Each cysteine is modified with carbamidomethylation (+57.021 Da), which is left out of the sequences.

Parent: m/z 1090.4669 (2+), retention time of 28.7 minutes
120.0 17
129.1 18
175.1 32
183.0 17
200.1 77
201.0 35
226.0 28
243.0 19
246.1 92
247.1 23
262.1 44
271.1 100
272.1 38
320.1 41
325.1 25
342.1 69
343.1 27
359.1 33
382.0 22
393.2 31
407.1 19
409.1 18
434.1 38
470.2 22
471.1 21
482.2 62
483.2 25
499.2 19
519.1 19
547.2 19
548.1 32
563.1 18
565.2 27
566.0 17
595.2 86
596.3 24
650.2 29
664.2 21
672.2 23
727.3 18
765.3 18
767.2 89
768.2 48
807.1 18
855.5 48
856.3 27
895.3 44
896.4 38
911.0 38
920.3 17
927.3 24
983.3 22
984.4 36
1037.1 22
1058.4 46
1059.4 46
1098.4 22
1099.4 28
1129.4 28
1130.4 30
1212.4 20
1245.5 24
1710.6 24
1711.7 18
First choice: MNFGDIEEDAYQGDLGYSR (very strong)
Modified residues: none | Elemental formula: C93H134N24O35S | Monoisotopic mass: 2178.9164 Da | Error: +1.3 ppm | Matched intensity: 37% | Cleavages seen: 11 of 18 | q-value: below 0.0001 | Source protein: U4/U6 small nuclear ribonucleoprotein Prp31 (Prp31, Q9VUM1) | Position in protein: 386-404 | Species: Drosophila melanogaster | Observed mass: 2178.919 Da | Order taken from the database: M1-N2, G4-D5, I6-D9, G13-D14, G16-Y17
Explained peaks: 175.1 [y1 +R] | 262.1 [y2 +S] | 482.2 [y4 +GY] | 595.2 [y5 +L] | 767.2 [y7 +GD] | 895.3 [y8 +Q] | 1058.4 [y9 +Y] | 1129.4 [y10 +A] | 246.1 [b2 +MN] | 393.2 [b3 +F] | 565.2 [b5 +GD] | 407.1 [y3-H2O] | 547.2 [b5-H2O] | 548.1 [b5-NH3] | 650.2 [a6] | 120.0 [imm(F)] | 483.2 [y4 13C] | 596.3 [y5 13C] | 768.2 [y7 13C]

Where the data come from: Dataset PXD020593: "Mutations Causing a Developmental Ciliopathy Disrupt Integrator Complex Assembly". The study's record names Drosophila melanogaster and Homo sapiens. Sample conditions: strain: S2. Protein cleavage by trypsin. Recorded on Orbitrap Fusion. Low-resolution MS/MS; allow 0.5 m/z on fragment masses.